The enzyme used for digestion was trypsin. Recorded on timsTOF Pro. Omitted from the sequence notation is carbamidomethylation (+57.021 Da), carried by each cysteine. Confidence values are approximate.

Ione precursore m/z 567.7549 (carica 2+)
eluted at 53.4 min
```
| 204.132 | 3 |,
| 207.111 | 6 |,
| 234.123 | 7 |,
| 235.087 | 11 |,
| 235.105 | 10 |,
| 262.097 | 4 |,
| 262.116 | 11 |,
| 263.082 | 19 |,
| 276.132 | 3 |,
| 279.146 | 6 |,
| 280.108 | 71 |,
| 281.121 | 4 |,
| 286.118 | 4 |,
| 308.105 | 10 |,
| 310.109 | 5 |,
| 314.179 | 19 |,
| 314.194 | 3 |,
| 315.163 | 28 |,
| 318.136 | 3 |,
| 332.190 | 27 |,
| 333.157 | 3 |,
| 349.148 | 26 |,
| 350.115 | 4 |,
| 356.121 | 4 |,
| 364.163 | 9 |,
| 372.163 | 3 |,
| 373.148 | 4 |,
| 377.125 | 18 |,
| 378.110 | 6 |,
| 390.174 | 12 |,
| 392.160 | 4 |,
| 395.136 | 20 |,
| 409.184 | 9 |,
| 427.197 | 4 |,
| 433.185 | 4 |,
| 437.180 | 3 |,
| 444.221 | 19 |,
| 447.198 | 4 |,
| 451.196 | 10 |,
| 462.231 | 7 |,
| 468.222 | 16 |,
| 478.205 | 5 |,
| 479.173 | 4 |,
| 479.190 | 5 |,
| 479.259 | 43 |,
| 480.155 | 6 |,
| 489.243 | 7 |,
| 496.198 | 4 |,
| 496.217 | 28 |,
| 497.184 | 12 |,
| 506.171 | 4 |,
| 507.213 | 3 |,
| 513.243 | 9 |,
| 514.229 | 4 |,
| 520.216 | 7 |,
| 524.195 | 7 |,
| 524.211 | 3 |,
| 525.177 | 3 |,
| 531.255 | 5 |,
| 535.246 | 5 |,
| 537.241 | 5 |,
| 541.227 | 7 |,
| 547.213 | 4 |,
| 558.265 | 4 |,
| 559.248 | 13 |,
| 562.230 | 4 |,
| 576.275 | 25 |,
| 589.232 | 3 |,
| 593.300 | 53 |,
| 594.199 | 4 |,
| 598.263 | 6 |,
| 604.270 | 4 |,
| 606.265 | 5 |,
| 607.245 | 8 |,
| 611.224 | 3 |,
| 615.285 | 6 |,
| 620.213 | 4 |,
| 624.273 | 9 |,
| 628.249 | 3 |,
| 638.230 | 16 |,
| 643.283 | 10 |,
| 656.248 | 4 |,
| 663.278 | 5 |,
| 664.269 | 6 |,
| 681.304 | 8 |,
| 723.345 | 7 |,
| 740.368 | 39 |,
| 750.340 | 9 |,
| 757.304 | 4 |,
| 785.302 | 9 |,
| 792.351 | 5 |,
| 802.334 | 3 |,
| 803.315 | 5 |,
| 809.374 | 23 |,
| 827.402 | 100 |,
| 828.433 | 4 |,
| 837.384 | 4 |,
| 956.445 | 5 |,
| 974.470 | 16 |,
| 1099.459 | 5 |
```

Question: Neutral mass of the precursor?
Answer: 1133.495 Da. Working: subtract the proton mass 1.00728 from the m/z, then multiply by 2.

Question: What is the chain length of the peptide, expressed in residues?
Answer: 9 residues long.

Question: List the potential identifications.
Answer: CFSFNFQGK (high, 99%)

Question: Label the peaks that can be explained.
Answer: 204.132 (y2), 332.190 (y3), 479.259 (y4), 593.300 (y5), 740.368 (y6), 827.402 (y7), 974.470 (y8), 308.105 (b2), 395.136 (b3), 656.248 (b5), 803.315 (b6), 314.179 (y3-18), 315.163 (y3-17), 462.231 (y4-17), 576.275 (y5-17), 723.345 (y6-17), 377.125 (b3-18), 524.195 (b4-18), 638.230 (b5-18), 785.302 (b6-18), 280.108 (a2), 628.249 (a5), 207.111 (int(FS-28)), 234.123 (int(FN-28)), 235.105 (int(FS)), 262.116 (int(FN)), 276.132 (int(FQ)), 349.148 (int(SFN)), 390.174 (int(NFQ)), 409.184 (int(FNF)), 447.198 (int(NFQG)), 496.217 (int(FSFN)), 537.241 (int(FNFQ))

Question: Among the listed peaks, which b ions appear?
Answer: b2, b3, b5 and b6.

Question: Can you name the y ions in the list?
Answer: y2, y3, y4, y5, y6, y7 and y8.

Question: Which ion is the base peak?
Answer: The ion y7 accounts for m/z 827.402: the last 7 residues (SFNFQGK), charge 1+.

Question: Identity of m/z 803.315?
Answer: It is b6 at m/z 803.315: the first 6 residues (CFSFNF), charge 1+.